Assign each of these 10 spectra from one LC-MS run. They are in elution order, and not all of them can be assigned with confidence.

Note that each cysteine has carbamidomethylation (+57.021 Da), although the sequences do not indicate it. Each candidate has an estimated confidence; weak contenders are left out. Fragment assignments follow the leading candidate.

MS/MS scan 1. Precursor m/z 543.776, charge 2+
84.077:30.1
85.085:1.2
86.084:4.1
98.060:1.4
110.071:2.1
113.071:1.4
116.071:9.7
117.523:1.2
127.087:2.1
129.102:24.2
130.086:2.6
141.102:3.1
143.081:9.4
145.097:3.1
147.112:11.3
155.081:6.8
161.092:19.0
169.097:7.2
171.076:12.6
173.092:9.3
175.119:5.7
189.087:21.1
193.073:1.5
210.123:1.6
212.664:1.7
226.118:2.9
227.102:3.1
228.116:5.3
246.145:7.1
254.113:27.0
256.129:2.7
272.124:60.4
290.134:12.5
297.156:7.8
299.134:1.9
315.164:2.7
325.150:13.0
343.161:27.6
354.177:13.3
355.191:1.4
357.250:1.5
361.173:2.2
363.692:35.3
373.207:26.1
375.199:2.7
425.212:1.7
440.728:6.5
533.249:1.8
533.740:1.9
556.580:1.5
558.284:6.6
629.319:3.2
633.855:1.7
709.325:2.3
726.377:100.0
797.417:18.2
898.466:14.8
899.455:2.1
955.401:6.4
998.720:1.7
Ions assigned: 147.112: y1 | 373.207: y3 | 558.284: y5 | 629.319: y6 | 315.164: y6^2+ | 726.377: y7 | 363.692: y7^2+ | 797.417: y8 | 898.466: y9 | 189.087: b2 | 290.134: b3 | 361.173: b4 | 129.102: y1-H2O | 130.086: y1-NH3 | 355.191: y3-H2O | 440.728: y9-H2O^2+ | 171.076: b2-H2O | 272.124: b3-H2O | 343.161: b4-H2O | 161.092: a2 | 141.102: internal AP-CO | 145.097: internal TA-CO | 155.081: internal TA-H2O | 169.097: internal AP | 173.092: internal TA | 226.118: internal QP | 227.102: internal PE | 297.156: internal APAG | 354.177: internal PAGQ
Assignment: STTAPAGQPEK (very likely)
Intensity explained: 75%; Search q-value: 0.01

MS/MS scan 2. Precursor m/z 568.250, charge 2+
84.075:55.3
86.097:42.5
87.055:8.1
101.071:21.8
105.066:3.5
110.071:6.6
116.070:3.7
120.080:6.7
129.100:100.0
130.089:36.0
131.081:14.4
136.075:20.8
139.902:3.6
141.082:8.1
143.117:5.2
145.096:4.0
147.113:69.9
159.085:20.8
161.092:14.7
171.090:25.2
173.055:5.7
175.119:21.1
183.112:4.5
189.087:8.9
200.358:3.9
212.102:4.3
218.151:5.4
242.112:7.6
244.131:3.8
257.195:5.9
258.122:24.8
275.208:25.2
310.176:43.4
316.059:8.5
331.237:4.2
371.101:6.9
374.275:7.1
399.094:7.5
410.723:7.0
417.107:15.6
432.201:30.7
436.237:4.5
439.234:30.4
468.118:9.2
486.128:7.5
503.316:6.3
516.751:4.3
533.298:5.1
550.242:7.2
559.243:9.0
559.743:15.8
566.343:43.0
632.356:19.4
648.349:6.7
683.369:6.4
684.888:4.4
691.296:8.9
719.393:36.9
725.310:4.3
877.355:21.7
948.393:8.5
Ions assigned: no ion series assigned
Assignment: unassigned

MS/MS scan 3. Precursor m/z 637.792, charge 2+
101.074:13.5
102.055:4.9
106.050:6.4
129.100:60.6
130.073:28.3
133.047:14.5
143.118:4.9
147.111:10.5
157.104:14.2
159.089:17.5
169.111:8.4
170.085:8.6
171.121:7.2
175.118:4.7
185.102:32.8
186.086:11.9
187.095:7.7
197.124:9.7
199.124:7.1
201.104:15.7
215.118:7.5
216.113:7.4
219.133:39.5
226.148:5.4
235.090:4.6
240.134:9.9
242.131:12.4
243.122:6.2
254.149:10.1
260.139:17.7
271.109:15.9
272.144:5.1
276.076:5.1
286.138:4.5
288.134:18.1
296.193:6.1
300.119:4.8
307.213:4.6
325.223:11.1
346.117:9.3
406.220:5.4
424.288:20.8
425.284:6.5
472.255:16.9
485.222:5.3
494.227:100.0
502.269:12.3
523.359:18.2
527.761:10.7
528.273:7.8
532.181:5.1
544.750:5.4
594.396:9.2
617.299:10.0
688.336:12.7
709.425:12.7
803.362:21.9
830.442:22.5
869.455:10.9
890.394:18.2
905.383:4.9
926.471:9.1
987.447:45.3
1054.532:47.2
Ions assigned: no ion series assigned
Assignment: no reliable match
A peptide near this m/z would explain some peaks: KPVVVADCGQLS, charge 2, m/z 636.83; its peaks: 106.050: y1 | 219.133: y2 | 325.223: b3 | 523.359: b5 | 594.396: b6 | 709.425: b7 | 869.455: b8 | 926.471: b9 | 1054.532: b10

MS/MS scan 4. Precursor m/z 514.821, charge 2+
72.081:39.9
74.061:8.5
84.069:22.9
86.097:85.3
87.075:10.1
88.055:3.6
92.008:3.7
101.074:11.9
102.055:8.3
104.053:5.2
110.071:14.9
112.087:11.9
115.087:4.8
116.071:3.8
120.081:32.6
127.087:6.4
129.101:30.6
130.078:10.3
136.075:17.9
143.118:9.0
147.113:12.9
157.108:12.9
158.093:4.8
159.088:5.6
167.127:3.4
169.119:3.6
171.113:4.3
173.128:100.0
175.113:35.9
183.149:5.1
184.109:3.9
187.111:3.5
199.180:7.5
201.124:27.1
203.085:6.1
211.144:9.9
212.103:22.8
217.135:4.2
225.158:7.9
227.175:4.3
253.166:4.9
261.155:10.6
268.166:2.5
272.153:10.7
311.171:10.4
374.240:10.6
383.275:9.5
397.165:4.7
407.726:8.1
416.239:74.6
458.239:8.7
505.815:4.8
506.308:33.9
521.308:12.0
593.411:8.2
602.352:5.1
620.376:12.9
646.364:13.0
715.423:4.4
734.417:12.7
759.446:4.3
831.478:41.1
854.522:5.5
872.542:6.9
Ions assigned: 646.364: y5 | 759.446: y6 | 383.275: b3 | 593.411: b5 | 854.522: b7 | 157.108: y1-H2O | 158.093: y1-NH3 | 253.166: b2-NH3 | 505.815: precursor-H2O^2+ | 506.308: precursor-NH3^2+ | 86.097: L/I immonium | 112.087: R-NH3 immonium | 120.081: F immonium
Assignment: RLIPLFNR (very likely)
Intensity explained: 24%; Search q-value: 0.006

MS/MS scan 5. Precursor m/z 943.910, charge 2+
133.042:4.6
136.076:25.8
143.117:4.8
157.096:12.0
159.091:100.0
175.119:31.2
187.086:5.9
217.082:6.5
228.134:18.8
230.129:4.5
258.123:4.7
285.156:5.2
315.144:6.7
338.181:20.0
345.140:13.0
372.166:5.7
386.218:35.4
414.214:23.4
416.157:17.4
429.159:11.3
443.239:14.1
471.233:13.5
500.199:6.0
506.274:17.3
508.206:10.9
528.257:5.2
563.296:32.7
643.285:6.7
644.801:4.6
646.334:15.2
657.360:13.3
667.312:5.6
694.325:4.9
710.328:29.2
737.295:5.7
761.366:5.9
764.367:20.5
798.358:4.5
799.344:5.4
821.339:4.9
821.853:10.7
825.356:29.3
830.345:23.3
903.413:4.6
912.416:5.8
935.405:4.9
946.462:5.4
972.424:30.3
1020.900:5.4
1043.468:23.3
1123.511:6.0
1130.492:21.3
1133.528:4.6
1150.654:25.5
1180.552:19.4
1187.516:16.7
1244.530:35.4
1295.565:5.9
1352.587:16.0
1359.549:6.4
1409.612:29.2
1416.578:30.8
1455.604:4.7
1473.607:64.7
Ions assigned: no ion series assigned
Assignment: no reliable match

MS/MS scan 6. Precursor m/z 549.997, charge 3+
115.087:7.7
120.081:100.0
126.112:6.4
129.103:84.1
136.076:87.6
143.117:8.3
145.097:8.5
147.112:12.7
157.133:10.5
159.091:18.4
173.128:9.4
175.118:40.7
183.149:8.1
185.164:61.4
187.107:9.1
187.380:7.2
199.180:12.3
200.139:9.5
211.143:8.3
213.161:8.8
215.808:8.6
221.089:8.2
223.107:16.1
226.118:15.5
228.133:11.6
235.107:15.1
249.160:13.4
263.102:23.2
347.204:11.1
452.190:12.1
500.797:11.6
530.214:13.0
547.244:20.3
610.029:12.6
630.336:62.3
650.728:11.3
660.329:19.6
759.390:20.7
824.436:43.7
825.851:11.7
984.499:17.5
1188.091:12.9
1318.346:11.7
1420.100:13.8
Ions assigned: 175.118: y1 | 547.244: y4 | 660.329: y5 | 759.390: y6 | 984.499: y8 | 213.161: b2 | 530.214: y4-NH3 | 185.164: a2
Assignment: VLKLPLPQVIQEDR (very likely)
Intensity explained: 22%; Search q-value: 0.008

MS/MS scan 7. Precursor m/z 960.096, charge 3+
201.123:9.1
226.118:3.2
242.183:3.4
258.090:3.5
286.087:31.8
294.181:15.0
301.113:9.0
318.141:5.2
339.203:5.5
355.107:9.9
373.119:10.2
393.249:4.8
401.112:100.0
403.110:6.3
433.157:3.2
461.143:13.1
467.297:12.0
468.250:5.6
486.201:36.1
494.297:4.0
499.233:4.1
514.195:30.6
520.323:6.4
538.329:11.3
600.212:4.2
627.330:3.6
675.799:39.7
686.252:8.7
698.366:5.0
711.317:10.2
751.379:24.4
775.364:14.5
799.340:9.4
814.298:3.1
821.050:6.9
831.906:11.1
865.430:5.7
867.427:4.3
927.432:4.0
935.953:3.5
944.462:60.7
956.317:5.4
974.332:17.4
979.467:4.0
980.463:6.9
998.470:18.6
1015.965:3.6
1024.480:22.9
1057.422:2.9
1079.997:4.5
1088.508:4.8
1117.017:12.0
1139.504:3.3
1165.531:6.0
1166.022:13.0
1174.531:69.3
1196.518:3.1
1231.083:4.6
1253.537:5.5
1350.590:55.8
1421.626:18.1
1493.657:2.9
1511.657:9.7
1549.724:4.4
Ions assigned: no ion series assigned
Assignment: unassigned

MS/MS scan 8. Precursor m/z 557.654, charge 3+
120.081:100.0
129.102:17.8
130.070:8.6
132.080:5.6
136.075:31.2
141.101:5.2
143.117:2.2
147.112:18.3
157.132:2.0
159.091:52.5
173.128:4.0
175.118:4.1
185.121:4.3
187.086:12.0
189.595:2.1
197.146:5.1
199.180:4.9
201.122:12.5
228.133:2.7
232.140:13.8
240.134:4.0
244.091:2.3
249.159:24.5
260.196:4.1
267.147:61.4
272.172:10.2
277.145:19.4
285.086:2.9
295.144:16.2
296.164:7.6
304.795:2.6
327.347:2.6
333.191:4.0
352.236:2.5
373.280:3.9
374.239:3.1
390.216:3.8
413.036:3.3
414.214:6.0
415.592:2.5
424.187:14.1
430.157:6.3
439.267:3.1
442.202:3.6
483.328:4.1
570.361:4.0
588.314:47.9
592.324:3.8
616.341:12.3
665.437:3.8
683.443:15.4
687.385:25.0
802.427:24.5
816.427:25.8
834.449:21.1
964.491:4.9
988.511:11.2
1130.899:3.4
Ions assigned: no ion series assigned
Assignment: no confident match

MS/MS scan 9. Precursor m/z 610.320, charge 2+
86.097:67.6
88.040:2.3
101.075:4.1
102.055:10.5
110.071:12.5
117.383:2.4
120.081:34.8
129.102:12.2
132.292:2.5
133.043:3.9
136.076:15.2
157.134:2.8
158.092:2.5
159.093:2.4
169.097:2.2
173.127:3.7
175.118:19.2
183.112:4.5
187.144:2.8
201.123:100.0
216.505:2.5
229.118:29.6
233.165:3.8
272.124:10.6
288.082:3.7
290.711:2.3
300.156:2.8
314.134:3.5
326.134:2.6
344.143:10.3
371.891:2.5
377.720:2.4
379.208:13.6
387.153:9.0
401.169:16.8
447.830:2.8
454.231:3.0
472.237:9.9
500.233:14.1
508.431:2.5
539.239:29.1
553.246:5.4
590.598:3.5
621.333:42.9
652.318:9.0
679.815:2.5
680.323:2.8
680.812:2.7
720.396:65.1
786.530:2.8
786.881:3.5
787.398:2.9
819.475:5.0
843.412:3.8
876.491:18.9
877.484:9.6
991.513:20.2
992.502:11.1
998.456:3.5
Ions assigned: no ion series assigned
Assignment: no peptide assigned

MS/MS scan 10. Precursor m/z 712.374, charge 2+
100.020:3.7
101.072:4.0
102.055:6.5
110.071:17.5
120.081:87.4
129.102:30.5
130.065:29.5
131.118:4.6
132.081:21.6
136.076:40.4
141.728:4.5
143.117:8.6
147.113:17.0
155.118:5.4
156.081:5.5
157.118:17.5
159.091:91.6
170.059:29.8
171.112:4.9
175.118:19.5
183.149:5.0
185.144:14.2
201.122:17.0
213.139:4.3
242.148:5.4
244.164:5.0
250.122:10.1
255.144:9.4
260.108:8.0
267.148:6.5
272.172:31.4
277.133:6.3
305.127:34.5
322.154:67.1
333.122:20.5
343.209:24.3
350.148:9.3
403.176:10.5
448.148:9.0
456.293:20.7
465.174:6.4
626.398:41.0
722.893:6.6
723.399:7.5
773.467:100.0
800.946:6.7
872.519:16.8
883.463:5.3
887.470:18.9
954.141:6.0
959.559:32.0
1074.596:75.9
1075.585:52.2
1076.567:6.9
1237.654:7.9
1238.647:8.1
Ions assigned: no ion series assigned
Assignment: no confident match

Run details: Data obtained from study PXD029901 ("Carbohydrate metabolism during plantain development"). The sample was taken from Musa AAB Group. Sample conditions: material: fruit pulp; extract: phenol extraction, ammonium acetate precipitation, tryptic digest. The protease used was trypsin. The peptides were measured on Q Exactive.